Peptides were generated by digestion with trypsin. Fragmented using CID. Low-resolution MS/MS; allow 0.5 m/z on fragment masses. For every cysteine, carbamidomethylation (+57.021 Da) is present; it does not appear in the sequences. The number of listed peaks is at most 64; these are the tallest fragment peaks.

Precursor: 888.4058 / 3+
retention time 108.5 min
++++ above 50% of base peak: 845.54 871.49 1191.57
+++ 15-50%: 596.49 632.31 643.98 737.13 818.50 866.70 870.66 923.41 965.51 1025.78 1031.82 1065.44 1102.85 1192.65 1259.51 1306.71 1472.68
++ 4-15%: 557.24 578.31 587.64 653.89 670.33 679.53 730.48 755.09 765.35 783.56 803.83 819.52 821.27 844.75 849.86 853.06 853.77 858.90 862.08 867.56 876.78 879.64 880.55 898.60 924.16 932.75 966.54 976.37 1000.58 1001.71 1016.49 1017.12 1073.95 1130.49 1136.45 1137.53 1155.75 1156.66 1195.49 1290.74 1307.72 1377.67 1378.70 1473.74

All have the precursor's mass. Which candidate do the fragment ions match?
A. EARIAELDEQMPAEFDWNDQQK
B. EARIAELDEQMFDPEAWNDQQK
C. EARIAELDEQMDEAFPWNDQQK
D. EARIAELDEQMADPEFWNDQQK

EARIAELDEQMADPEFWNDQQK, option D. Matched fragment ions of the b and y series: 15 for A, 15 for B, 16 for C and 24 for D.

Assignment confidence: 0.99
Peak identities:
y5 632.31
y6 818.50
y7 965.51
y9 1191.57
y9^2+ 596.49
y10 1306.71
y10^2+ 653.89
y11 1377.67
y12^2+ 755.09
y21^3+ 845.54
b7 783.56
b8 898.60
b10 1155.75
b10^2+ 578.31
b11^2+ 643.98
b12^2+ 679.53
b13 1472.68
b13^2+ 737.13
b15^2+ 849.86
b16^2+ 923.41
b17^2+ 1016.49
b7-18 765.35
b6 or b12-18^2+ 670.33
y6 isotope 819.52
y7 isotope 966.54
b10 isotope 1156.66
y9 isotope 1192.65
y10 isotope 1307.72
y11 isotope 1378.70
b13 isotope 1473.74